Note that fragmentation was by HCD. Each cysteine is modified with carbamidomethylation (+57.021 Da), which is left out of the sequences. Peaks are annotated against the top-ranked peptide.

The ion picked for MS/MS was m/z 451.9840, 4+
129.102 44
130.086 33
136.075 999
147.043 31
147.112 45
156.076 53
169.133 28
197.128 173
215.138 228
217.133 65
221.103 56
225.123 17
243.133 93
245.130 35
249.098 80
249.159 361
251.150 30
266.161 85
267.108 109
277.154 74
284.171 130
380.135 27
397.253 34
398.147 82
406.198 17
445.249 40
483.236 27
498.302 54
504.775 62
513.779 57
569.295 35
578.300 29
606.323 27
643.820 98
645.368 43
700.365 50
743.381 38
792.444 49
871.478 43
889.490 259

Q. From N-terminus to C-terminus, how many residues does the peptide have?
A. A total of 14 residues.

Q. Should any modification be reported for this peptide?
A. No, nothing to report.

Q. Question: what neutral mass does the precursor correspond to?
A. Mass (neutral) 1803.907 Da, computed as (m/z − 1.00728) × 4.

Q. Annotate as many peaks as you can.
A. 129.102 = y1-H2O+; 130.086 = y1-NH3+; 136.075 = imm. Y; 147.112 = y1+; 197.128 = int. TL-H2O; 215.138 = int. TL; 225.123 = int. LE-H2O; 243.133 = int. LE; 245.130 = int. LM; 249.098 = int. EH-H2O; 249.159 = a2+; 251.150 = int. LH; 266.161 = y2-H2O+; 267.108 = int. EH; 277.154 = b2+; 284.171 = y2+; 380.135 = int. MEH-H2O; 397.253 = y3+; 398.147 = int. MEH; 406.198 = b3+; 445.249 = y7++; 498.302 = y4+; 504.775 = y8-H2O++; 513.779 = y8++; 569.295 = y9-H2O++; 578.300 = y9++; 643.820 = y10++; 645.368 = y5+; 700.365 = y11++; 743.381 = int. PFFTLH; 792.444 = y6+; 871.478 = y7-H2O+; 889.490 = y7+

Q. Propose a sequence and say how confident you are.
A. {"YLELMEHPFFTLHK": 0.99}